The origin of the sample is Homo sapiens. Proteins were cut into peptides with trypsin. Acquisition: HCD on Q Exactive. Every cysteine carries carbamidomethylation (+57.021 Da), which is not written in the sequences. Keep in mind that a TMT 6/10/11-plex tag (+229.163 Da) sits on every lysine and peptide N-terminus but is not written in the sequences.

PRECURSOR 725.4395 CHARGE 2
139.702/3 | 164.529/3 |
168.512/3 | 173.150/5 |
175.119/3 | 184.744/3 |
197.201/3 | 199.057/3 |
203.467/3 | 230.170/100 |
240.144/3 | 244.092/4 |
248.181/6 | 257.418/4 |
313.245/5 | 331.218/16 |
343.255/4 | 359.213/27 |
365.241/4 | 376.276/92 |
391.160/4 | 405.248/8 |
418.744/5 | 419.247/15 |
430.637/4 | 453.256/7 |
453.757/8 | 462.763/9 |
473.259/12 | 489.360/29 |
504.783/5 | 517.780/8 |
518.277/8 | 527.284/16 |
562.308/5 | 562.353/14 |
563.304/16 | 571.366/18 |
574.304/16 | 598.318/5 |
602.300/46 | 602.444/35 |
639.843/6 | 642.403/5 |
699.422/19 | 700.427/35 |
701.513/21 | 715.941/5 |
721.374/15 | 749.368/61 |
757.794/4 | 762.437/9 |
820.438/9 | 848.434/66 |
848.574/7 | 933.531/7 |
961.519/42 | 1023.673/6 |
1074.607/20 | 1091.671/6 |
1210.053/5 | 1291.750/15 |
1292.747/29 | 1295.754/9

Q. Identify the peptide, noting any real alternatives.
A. ENEFVLIK - 98%

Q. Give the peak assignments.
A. 230.170 = cleaved tag; 376.276 = y1; 848.434 = b5; 749.368 = b4; 602.300 = b3; 961.519 = b6; 602.444 = y3; 489.360 = y2; 359.213 = b1; 701.513 = y4; 1074.607 = b7; 331.218 = a1; 574.304 = a3; 721.374 = a4; 473.259 = b2; 820.438 = a5; 933.531 = a6; 848.574 = y5; 1091.671 = y7; 391.160 = internal-NEF; 244.092 = internal-NE

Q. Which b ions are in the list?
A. b1, b2, b3, b4, b5, b6 and b7.

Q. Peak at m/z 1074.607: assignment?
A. The identity of the m/z 1074.607 peak is b7: the first 7 residues (ENEFVLI), charge 1+.

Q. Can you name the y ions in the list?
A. y1, y2, y3, y4, y5 and y7.